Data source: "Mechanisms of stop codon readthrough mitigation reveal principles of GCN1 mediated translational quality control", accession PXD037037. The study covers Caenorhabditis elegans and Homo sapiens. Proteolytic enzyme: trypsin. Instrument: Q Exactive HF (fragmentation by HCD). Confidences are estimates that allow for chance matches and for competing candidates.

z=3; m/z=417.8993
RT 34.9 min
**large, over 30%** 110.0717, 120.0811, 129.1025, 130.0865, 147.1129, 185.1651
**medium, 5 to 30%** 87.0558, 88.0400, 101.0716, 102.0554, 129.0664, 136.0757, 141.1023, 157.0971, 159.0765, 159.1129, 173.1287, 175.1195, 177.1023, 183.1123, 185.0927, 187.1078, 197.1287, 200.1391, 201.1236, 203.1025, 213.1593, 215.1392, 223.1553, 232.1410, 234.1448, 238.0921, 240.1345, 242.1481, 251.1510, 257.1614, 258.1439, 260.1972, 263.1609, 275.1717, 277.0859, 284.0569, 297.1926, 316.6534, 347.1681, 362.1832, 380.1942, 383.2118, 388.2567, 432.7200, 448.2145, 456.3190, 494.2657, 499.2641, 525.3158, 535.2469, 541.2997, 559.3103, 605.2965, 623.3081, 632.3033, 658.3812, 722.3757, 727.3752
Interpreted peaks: 110.0717 is imm(H) | 129.1025 is y1-H2O | 147.1129 is y1 | 130.0865 is y1-NH3 | 102.0554 is imm(E) | 432.7200 is b7++ | 727.3752 is b6 | 258.1439 is y2-NH3 | 499.2641 is b4 | 362.1832 is internal-EHL-H2O | 87.0558 is a1 | 380.1942 is internal-EHL | 200.1391 is a2 | 257.1614 is y2-H2O | 101.0716 is imm(Q) | 263.1609 is y4++ | 388.2567 is y3 | 88.0400 is imm(D) | 275.1717 is y2 | 525.3158 is y4
Assignment: NLRDVEHLQK (very strong, 99%)
Elemental formula: C53H90N18O17; Calculated mass: 1250.6731 Da; Precursor error: +2.3 ppm; Explained intensity: 45%; Bond coverage: 5 of 9; Species: Caenorhabditis elegans; Residues the ladder does not order: N1-D4, V5-E6